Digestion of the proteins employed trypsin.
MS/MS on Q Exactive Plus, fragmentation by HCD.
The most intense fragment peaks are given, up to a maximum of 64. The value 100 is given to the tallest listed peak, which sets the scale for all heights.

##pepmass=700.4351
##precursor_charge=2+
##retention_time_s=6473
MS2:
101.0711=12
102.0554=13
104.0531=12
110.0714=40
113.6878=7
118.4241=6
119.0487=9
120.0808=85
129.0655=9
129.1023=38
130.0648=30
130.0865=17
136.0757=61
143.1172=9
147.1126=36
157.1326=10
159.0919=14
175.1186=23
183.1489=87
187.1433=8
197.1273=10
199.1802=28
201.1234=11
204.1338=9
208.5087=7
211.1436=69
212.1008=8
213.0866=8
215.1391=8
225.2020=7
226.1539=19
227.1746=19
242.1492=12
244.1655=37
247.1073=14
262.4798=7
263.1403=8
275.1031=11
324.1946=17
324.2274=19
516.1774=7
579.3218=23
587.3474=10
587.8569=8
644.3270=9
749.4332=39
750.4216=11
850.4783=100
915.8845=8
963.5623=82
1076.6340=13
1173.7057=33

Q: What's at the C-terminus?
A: Arginine (R)

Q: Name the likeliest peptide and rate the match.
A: LLPLLTGLFAVSR
Posterior probability: 99%

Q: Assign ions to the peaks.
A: immonium F (120.08); y1 (175.12); a2 (199.18); b2 (227.17); b3 (324.23); y5 (579.32); y11 2+ (587.35); y7 (749.43); y8 (850.48); y9 (963.56); y10 (1076.63); y11 (1173.71)

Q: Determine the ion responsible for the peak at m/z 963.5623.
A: The peak at m/z 963.5623 comes from y9, that is, the last 9 residues (LTGLFAVSR), charge 1+.